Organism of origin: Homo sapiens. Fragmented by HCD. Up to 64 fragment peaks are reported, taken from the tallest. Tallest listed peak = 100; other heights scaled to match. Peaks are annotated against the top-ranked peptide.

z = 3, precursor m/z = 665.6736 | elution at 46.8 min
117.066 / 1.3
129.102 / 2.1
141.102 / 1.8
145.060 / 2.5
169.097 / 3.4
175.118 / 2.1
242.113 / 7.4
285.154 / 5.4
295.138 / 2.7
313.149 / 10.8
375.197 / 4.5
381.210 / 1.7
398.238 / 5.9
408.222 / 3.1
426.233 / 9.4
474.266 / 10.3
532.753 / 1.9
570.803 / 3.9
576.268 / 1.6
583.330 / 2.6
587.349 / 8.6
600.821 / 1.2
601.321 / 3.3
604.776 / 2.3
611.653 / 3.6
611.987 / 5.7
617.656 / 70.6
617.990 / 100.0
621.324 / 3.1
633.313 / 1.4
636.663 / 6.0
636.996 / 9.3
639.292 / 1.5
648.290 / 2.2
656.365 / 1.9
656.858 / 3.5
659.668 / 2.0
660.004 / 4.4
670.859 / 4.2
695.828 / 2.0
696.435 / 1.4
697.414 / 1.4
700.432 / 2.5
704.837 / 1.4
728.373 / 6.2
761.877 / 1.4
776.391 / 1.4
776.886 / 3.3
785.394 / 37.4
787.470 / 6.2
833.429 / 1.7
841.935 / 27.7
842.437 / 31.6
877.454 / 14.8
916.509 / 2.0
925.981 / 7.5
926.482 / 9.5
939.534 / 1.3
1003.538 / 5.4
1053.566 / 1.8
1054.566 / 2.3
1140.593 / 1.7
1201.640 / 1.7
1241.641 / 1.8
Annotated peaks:
a2: 117.066
int PA-CO: 141.102
b2: 145.060
int PA: 169.097
y1: 175.118
b3: 242.113
a4: 285.154
b4-H2O: 295.138
b4: 313.149
y3: 375.197
a5: 398.238
b5-H2O: 408.222
b5: 426.233
y4: 474.266
y10++: 570.803
y5: 587.349
b12++: 604.776
y17+++: 617.656
y17+++ isotope: 617.990
y11++: 621.324
y18+++: 636.663
y18+++ isotope: 636.996
b13-H2O++: 639.292
b13++: 648.290
parent-H2O+++: 659.668
parent-NH3+++: 660.004
y12++: 670.859
b14-H2O++: 695.828
y6: 700.432
b14++: 704.837
y13++: 728.373
y14-H2O++: 776.391
y14-NH3++: 776.886
y14++: 785.394
y7: 787.470
y15-NH3++: 833.429
y15++: 841.935
y15++ isotope: 842.437
y16++: 877.454
y8: 916.509
y17++: 925.981
y17++ isotope: 926.482
y9: 1003.538
y10: 1140.593
y11: 1241.641
Call: SGPALNDVTHSESLIVAER (0.99)
Modified residues: none; Elemental formula: C84H139N25O31; Precursor mass error: -4.0 ppm; Bonds covered: 17 of 18; Protein match: 4'-phosphopantetheine phosphatase (PANK4, Q9NVE7); Residues: 653-671; Precursor neutral mass: 1993.999 Da; Order not fixed by the main ion series: A17-E18